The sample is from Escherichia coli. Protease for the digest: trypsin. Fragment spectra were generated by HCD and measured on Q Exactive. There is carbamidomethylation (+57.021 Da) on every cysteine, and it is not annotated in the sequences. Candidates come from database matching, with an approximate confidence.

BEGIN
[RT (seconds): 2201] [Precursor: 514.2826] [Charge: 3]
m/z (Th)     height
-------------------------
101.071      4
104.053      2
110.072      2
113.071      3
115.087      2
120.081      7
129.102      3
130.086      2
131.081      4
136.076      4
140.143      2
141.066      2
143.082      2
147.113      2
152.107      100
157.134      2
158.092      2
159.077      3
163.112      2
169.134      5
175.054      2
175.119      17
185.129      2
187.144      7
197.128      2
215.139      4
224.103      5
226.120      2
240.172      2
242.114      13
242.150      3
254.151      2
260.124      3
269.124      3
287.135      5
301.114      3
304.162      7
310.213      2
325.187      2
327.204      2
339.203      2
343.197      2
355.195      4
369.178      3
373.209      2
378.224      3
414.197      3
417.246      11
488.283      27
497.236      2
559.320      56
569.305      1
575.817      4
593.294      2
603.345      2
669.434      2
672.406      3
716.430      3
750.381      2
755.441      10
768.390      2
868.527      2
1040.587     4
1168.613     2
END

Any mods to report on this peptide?
Yes, the peptide is modified: crotonylation on K9.

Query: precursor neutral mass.
A neutral mass of 1539.826 Da follows from (m/z − 1.00728) × 3.

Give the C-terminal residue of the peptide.
Arginine [R].

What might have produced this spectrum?
1. GTTLQGDLK[Crotonyl]AAIER (very strong, 99%)

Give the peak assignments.
559.320 is y5 | 488.283 is y4 | 175.119 is y1 | 242.114 is b3-H2O | 417.246 is y3 | 755.441 is y6 | 304.162 is y2 | 187.144 is TL-CO internal | 287.135 is y2-NH3 | 101.071 is imm. Q | 575.817 is y10-H2O^2 | 355.195 is b4-H2O | 131.081 is a2 | 215.139 is TL internal | 378.224 is y6^2 | 301.114 is QGD internal | 414.197 is LQGD internal | 242.150 is LQ internal | 159.077 is b2 | 260.124 is b3 | 325.187 is TLQ-H2O internal | 115.087 is AA-CO internal | 185.129 is AI internal | 373.209 is b4 | 768.390 is b8-H2O | 310.213 is LK[Crotonyl] internal | 339.203 is K[Crotonyl]AA internal | 143.082 is AA internal | 141.066 is b2-H2O | 868.527 is y7 | 157.134 is AI-CO internal | 158.092 is y1-NH3 | 197.128 is TL-H2O internal | 343.197 is TLQ internal

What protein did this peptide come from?
Superoxide dismutase [Mn] (sodA, P66828), residues 92 to 105.

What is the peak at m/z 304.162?
The signal at m/z 304.162 corresponds to y2, namely the last 2 residues (ER), charge 1+.